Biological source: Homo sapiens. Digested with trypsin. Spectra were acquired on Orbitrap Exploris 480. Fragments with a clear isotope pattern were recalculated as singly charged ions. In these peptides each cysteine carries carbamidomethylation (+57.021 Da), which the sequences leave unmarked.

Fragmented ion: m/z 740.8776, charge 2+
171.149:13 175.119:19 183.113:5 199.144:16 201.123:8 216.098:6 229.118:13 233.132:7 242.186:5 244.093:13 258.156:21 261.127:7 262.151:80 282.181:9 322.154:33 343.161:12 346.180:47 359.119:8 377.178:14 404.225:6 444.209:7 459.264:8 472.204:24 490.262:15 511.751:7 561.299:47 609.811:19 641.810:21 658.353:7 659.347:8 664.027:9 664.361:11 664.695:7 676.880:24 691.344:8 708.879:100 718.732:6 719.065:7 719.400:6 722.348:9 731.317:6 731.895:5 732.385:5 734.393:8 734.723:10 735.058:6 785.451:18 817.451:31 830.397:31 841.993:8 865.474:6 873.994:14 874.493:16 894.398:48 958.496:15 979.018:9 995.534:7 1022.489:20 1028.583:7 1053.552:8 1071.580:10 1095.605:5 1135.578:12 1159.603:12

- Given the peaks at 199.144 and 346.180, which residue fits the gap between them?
  Here the gap is 147.036, a match for methionine (M) with oxidation with its residue mass of 147.035.

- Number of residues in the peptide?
  It has 13 residues.

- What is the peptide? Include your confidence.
  VVM[Oxidation]LKGDTALDM[Oxidation]R (0.99)

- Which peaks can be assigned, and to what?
  175.119: y1; 322.154: y2; 722.348: y6; 894.398: y8; 1022.489: y9; 511.751: y9++; 1135.578: y10; 641.810: y11++; 691.344: y12++; 199.144: b2; 346.180: b3; 459.264: b4; 1159.603: b11; 258.156: y2-CH4SO; 658.353: y6-CH4SO; 830.397: y8-CH4SO; 958.496: y9-CH4SO; 1071.580: y10-CH4SO; 609.811: y11-CH4SO++; 659.347: y12-CH4SO++; 282.181: b3-CH4SO; 1095.605: b11-CH4SO; 171.149: a2; 708.879: parent-CH4SO++

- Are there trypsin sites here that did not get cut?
  missed=1; after K5.